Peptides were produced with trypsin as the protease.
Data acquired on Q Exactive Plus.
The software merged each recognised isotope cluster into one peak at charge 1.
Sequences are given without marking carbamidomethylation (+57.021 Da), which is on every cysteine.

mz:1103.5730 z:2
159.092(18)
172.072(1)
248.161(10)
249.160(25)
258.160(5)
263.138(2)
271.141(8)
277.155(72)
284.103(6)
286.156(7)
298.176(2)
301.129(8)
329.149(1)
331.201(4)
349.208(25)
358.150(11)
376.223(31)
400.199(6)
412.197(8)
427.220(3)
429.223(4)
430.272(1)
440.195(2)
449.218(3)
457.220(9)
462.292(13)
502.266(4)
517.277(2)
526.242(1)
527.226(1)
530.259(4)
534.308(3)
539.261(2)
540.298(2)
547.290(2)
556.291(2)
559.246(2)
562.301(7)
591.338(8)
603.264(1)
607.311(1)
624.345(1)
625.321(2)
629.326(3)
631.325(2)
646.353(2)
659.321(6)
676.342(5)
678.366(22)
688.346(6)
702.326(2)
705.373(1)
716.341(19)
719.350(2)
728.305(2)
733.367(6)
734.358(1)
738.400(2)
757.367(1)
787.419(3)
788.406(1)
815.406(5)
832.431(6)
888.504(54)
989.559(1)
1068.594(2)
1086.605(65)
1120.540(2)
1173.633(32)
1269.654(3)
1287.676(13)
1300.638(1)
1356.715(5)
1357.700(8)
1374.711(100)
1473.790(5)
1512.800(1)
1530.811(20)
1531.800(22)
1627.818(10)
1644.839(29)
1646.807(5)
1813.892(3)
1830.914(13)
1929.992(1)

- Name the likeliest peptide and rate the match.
  IYVWNGVSNSPTPLSEITTK [confident, 99%]

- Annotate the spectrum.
  y2 +TK: 248.161
y3 +T: 349.208
y4 +I: 462.292
y5 +E: 591.338
y6 +S: 678.366
y8 +PL: 888.504
y9 +T: 989.559
y10 +P: 1086.605
y11 +S: 1173.633
y12 +N: 1287.676
y13 +S: 1374.711
y14 +V: 1473.790
y15 +G: 1530.811
y16 +N: 1644.839
y17 +W: 1830.914
y18 +V: 1929.992
b2 +IY: 277.155
b3 +V: 376.223
b4 +W: 562.301
b5 +N: 676.342
b6 +G: 733.367
b7 +V: 832.431
b10 +SNS: 1120.540
y3-H2O: 331.201
y10-H2O: 1068.594
y12-H2O: 1269.654
y13-H2O: 1356.715
y13-NH3: 1357.700
y15-H2O: 1512.800
y16-NH3: 1627.818
y17-NH3: 1813.892
b5-NH3: 659.321
b6-NH3: 716.341
b7-NH3: 815.406
b12-H2O: 1300.638
a2: 249.160
a4: 534.308
a6: 705.373
int NG: 172.072
int VW-CO: 258.160
int YV: 263.138
int NGV: 271.141
int VW: 286.156
int PLS: 298.176
int WN: 301.129
int WNG: 358.150
int VWN: 400.199
int PLSE: 427.220
int YVW: 449.218
int VWNG: 457.220
int PTPLSE: 625.321
imm. W: 159.092

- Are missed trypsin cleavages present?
  No missed cleavages.